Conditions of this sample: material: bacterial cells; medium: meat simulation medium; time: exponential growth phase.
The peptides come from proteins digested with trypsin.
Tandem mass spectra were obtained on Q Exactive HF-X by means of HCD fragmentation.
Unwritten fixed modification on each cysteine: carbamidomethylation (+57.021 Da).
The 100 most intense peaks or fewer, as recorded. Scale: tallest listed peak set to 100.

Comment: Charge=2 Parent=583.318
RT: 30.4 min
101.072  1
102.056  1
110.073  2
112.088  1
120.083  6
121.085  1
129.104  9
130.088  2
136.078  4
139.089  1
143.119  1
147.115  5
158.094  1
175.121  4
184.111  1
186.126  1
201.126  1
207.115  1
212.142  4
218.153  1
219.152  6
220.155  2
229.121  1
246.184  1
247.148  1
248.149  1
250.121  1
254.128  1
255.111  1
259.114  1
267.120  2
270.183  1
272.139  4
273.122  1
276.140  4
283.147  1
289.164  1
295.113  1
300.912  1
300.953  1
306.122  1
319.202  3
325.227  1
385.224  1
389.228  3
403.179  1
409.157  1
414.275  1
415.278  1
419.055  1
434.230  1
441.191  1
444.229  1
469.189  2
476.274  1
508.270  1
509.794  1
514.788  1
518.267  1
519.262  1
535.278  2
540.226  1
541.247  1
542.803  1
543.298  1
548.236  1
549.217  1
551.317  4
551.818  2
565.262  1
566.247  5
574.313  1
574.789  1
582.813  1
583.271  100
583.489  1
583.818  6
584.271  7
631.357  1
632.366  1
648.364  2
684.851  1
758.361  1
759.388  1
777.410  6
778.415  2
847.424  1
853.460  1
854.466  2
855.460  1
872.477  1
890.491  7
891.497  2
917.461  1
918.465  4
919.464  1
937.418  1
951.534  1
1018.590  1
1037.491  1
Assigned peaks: 147.115 = y(1); 218.153 = y(2); 319.202 = y(3); 434.230 = y(4); 535.278 = y(5); 648.364 = y(6); 777.410 = y(7); 890.491 = y(8); 1018.590 = y(9); 509.794 = y(9)²⁺; 276.140 = b(2); 389.228 = b(3); 518.267 = b(4); 631.357 = b(5); 847.424 = b(7); 129.104 = y(1)-H2O; 130.088 = y(1)-NH3; 201.126 = y(2)-NH3; 759.388 = y(7)-H2O; 872.477 = y(8)-H2O; 212.142 = b(2)-CH4SO; 259.114 = b(2)-NH3; 325.227 = b(3)-CH4SO; 551.317 = p-CH4SO²⁺; 574.313 = p-H2O²⁺; 102.056 = imm(E); 551.818 = p-CH4SO²⁺ isotope; 778.415 = y(7) isotope; 891.497 = y(8) isotope
Best match: M(+15.99)KIEITDTAK (99%)
Calculated mass: 1164.6060 Da
Intensity explained: 26%
Bond coverage: 9 of 9